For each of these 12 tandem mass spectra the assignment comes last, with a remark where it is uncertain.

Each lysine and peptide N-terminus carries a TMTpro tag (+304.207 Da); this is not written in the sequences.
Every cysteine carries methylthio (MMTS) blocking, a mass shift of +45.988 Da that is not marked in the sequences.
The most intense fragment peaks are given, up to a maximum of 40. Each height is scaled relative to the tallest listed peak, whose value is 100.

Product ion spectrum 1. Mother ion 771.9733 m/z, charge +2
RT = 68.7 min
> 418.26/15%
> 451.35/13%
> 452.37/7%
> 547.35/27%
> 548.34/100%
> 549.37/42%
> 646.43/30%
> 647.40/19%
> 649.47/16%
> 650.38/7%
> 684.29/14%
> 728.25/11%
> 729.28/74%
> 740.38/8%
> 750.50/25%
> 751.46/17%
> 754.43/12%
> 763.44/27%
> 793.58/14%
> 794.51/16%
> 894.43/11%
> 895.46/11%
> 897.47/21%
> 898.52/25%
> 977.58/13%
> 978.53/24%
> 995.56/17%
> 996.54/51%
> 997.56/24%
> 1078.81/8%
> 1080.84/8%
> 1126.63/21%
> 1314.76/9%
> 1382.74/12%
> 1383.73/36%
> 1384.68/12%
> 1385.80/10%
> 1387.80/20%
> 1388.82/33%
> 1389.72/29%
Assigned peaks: y2 548.34, y6 996.54, y2 M+1 549.37, b3 646.43, b2 547.35, y4 750.50, y6 M+1 997.56, y6-H2O or b6-NH3 978.53, y5 897.47, b6 995.56, y3 649.47, b1 418.26, b4 793.58, y1 451.35, b6-H2O 977.58, b5 894.43, y3 M+1 650.38
Putative peptide: LEVFTTPK [confident]
Residues whose order the peaks leave open: none

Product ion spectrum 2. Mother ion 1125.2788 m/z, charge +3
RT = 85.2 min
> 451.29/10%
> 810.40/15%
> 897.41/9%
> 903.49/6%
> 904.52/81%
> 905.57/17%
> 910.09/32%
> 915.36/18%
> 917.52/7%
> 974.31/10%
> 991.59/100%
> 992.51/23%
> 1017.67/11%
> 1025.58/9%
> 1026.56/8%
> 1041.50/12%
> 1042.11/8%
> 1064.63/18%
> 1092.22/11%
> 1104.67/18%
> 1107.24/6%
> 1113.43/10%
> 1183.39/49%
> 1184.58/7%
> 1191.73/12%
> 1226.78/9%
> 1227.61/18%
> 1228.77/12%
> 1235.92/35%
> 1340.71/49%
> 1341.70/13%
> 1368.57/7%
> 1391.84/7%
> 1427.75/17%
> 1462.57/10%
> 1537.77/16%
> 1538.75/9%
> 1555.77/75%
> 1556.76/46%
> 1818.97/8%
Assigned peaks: y7 991.59, y6 904.52, b10 1555.77, b19-H2O++ 1183.39, b8 1340.71, b10 M+1 1556.76, b20++ 1235.92, y16++ 910.09, y7 M+1 992.51, b6 1064.63, b7 1227.61, y8 1104.67, y6 M+1 905.57, b9 1427.75, b10-H2O 1537.77, b8 M+1 1341.70, y9 1191.73, b7 M+1 1228.77, b16++ 1041.50, b17++ 1092.22, y18++ 1017.67, y17++ 974.31, b25++ 1462.57, y1 451.29, b20-H2O++ 1226.78, y16 1818.97, b5 917.52, y11 1391.84
Putative peptide: NEQQLFYISQPGSSVVTSLSPGEAVK [fairly confident]
Residues whose order the peaks leave open: N1-L5, P11-V15, P21-V25

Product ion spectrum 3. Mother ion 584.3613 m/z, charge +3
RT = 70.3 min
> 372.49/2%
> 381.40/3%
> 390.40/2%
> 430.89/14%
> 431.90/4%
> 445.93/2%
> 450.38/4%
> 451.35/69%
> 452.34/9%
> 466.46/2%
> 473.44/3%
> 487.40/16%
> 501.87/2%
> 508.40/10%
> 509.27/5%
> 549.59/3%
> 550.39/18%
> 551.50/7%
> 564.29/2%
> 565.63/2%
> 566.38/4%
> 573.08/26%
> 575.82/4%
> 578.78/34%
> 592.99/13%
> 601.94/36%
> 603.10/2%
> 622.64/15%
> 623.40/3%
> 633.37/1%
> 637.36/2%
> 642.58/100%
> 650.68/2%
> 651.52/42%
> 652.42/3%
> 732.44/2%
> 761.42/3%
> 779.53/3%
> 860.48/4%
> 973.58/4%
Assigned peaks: y1 451.35, prec-H2O+++ 578.78, b9++ 622.64, y2 508.40, y1 M+1 452.34, b6++ 473.44
Putative peptide: SNNLIVANLGK [tentative] / FGKRSDK picked at isotope +1 [doubtful]
Another sequence also explains some of the peaks.

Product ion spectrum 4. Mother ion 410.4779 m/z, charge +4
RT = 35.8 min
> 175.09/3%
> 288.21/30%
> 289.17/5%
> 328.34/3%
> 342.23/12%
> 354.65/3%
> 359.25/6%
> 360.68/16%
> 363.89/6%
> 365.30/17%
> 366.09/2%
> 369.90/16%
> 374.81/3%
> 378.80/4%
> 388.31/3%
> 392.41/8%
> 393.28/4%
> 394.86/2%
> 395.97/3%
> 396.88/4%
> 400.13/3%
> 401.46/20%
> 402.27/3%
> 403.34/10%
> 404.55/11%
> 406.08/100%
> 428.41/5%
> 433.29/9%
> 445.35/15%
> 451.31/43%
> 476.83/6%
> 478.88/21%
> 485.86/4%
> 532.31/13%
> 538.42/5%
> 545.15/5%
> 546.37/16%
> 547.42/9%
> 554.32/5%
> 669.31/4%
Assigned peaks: prec-H2O++++ 406.08, b10+++ 451.31, y2 288.21, y8++ 478.88, y9+++ 365.30, b3 546.37, y6-H2O++ or b8+++ 369.90, y4 532.31, b4++ 342.23, y3 403.34, b2 433.29, y7++ 428.41, b8++ 554.32, b7++ 485.86, y5 669.31, y6++ 378.80, y1 175.09
Putative peptide: GALHTVSHEDIR [confident]
Residues whose order the peaks leave open: G1-A2

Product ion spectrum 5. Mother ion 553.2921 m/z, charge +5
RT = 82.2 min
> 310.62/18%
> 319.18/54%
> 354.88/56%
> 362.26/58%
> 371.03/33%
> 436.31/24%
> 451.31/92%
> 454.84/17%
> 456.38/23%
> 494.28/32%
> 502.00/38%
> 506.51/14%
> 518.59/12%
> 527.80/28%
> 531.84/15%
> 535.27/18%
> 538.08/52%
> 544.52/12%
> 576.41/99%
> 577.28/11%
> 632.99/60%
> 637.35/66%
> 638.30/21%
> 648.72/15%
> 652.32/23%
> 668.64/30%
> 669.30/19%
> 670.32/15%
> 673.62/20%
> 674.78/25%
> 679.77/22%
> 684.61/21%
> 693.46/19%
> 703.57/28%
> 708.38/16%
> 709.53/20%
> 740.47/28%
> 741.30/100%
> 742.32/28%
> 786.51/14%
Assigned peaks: b4 741.30, y7++ 576.41, y1 451.31, y2 637.35, y8++ 632.99, y3++ 354.88, y2++ 319.18, y9++ 668.64, b4 M+1 742.32, b3-H2O 652.32, y2 M+1 638.30, y3 708.38
Putative peptide: YDSAPATDGSGTALGWTVAWK [fairly confident]
Residues whose order the peaks leave open: Y1-A4, P5-T12, G15-V18

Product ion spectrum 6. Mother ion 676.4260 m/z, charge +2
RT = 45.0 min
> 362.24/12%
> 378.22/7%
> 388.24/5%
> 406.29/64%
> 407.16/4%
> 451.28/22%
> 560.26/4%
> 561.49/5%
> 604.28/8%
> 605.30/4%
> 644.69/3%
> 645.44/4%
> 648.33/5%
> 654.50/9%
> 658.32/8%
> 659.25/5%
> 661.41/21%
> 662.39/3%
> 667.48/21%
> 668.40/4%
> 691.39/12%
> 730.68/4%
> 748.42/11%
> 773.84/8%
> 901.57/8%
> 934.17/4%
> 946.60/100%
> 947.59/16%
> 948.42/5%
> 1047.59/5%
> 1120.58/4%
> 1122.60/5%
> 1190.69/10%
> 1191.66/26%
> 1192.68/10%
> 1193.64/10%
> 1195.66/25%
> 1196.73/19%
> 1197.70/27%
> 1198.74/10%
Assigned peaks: y6 946.60, b1 406.29, y1 451.28, y3 661.41, prec-H2O++ 667.48, y6 M+1 947.59, b4 691.39, y4 748.42, b6 901.57, b3 604.28, a1 378.22, b1 M+1 407.16, b3 M+1 605.30, y3 M+1 662.39
Putative peptide: TPTSPLK [leaning] / TPTSPIK [doubtful]
The I/L forms fit the peaks equally well.

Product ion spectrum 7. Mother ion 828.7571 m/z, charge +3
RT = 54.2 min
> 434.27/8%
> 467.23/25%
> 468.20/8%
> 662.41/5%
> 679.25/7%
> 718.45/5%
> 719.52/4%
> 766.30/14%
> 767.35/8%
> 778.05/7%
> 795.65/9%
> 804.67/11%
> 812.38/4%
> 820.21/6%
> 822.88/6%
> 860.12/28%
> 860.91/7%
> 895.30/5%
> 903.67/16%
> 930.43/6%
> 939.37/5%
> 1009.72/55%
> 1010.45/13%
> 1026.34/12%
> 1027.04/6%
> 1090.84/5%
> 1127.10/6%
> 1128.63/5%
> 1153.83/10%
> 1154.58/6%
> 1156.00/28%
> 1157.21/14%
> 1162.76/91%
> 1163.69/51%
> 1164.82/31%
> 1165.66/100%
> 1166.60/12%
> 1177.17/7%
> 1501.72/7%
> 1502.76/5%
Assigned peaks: b12++ 1009.72, b14++ 1156.00, b9++ 860.12, y3 467.23, b10++ 903.67, y6 766.30, y14++ or b6-H2O 1026.34, b8++ 795.65, y6 M+1 767.35, b1 434.27, y3 M+1 468.20, y10++ 778.05, y5 679.25, b5 930.43, prec-H2O+++ 822.88, y7 895.30
Putative peptide: EFYGENIKESPDYER [confident]
Residues whose order the peaks leave open: F2-E5, N6-K8, P11-D12, Y13-E14

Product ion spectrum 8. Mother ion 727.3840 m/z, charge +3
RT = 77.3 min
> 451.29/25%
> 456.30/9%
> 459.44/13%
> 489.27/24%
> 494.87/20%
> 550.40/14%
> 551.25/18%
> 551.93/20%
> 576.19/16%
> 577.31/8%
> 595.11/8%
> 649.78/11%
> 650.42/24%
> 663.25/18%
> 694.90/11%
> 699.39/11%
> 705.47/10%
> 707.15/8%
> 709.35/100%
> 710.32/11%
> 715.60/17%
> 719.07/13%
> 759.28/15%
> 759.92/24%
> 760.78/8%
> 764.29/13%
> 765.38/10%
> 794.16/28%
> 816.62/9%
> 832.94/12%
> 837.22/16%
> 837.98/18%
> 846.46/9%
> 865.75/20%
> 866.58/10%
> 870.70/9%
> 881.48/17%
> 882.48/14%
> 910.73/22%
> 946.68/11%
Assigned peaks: b11++ 709.35, y5 489.27, b16++ 910.73, y7 663.25, y6 576.19, b12++ 759.28, y8 764.29, b4 705.47, b14++ 846.46, b9++ 595.11
Putative peptide: EVGDVIALSDITSSGAADR [fairly confident]
Residues whose order the peaks leave open: E1-D4, V5-S9, D10-I11, G15-A16, A17-R19

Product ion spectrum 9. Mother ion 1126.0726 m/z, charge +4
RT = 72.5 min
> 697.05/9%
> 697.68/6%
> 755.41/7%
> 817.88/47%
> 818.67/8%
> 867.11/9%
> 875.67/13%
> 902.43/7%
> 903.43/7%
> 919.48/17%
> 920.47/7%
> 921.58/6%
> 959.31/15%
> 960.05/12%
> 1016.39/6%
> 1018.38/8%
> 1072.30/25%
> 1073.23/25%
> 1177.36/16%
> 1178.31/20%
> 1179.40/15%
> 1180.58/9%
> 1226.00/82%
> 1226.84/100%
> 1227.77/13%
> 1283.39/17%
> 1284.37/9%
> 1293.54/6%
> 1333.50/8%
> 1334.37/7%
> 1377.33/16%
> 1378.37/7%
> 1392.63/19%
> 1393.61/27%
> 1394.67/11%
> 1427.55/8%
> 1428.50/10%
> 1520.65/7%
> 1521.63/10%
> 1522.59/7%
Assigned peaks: y20++ 1226.00, y20+++ 817.88, y17++ 1072.30, b9 1392.63, y9 919.48, y19++ 1177.36, y15++ 959.31, b12++ 875.67, b9++ 697.05, y24++ 1427.55, y22++ 1333.50, b4 755.41, y9 M+1 920.47, b10 1520.65, b5 902.43, b6 1016.39, b8 1293.54
Putative peptide: GDDYFNYNVQQTSTNPPLPEPGYFTKPPIAAHASR [fairly confident]
Residues whose order the peaks leave open: G1-Y4, Y7-N8, T14-N15, P17-L18, P19-E20, P21-K26, P27-R35

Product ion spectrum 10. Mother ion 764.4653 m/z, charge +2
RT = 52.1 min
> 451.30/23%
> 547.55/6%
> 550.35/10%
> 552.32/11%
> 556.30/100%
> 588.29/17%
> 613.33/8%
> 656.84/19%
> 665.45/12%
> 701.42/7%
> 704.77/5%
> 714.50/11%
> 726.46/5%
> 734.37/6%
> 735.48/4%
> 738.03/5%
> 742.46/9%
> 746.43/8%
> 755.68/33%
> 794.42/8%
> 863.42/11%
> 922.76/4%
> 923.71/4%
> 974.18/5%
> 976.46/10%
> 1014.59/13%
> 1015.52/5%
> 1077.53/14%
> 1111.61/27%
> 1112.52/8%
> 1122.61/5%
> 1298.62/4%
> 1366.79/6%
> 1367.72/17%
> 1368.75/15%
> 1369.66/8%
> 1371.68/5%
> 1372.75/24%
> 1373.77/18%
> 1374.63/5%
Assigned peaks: prec-H2O++ 755.68, y1 451.30, b3-H2O 588.29, b7 1077.53, y3 665.45, y2 552.32, b5 863.42, b6 976.46, y4 794.42, b4 734.37, y7 1122.61
Putative peptide: TSLQEITK [confident]
Residues whose order the peaks leave open: S2-Q4

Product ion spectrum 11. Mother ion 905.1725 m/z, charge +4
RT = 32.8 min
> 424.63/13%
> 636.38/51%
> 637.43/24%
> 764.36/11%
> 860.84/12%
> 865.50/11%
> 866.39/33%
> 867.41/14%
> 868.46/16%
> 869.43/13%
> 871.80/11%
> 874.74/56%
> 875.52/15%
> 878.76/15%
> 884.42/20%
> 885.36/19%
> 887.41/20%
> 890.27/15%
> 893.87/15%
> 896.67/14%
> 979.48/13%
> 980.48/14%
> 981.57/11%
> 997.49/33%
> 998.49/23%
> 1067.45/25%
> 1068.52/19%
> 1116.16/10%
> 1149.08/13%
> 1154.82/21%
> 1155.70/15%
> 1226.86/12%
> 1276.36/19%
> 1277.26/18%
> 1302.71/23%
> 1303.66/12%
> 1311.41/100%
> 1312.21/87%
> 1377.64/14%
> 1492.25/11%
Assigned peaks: y25++ 1311.41, y25+++ 874.74, y6 636.38, b7-H2O 866.39, b8 997.49, y10 1067.45, y6 M+1 637.43, b8 M+1 998.49, y22++ or b20++ 1154.82, b7 884.42, b23++ 1276.36, y10 M+1 1068.52, y9 980.48, b7-H2O M+1 867.41, b8-H2O 979.48, b22++ 1226.86, y8 865.50, y7 764.36, y9 M+1 981.57
Putative peptide: SGSSSSSIPESQSNHSNQSDSGVSDTQPAGHVR [fairly confident]
Residues whose order the peaks leave open: S1-S7, P9-G22, P28-R33

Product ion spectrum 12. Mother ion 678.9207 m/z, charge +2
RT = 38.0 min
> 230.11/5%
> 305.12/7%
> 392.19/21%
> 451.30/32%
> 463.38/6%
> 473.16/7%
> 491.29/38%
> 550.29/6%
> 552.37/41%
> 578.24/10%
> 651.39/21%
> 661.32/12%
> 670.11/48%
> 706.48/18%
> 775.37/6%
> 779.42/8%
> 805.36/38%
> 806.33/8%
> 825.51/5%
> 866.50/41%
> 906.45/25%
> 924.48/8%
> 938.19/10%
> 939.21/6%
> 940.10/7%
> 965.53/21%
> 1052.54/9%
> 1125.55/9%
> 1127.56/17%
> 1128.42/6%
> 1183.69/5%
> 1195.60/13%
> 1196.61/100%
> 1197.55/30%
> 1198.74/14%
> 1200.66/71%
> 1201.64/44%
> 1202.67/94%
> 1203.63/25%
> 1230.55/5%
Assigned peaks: prec-H2O++ 670.11, y5 866.50, y2 552.37, b2 491.29, b5 805.36, y1 451.30, b6 906.45, y3 651.39, b1 392.19, y6 965.53, b4 706.48, b3 578.24, y4 779.42, b5 M+1 806.33, b2-H2O 473.16, a3 550.29, a2 463.38
Putative peptide: SVSQVTK [confident]
Residues whose order the peaks leave open: none

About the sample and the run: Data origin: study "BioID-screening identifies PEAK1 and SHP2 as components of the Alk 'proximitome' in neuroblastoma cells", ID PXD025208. Species: Homo sapiens. The study used BioID proximity labelling to identify proteins near the receptor tyrosine kinase ALK in neuroblastoma cells. Cells expressing inducible ALK-BirA* fusions were stimulated with ALKAL ligands with or without the ALK inhibitor lorlatinib. Biotinylated proteins were pulled down and quantified by TMT multiplexing. Recorded for this sample: strain: neuroblastoma cell line expressing inducible ALK-BirA*; material: cells; extract: streptavidin pull-down of biotinylated proteins. Digestion of the proteins employed trypsin. The instrument in this experiment was Orbitrap Fusion Lumos; ions were fragmented by CID. Fragment m/z values are accurate only to about 0.5.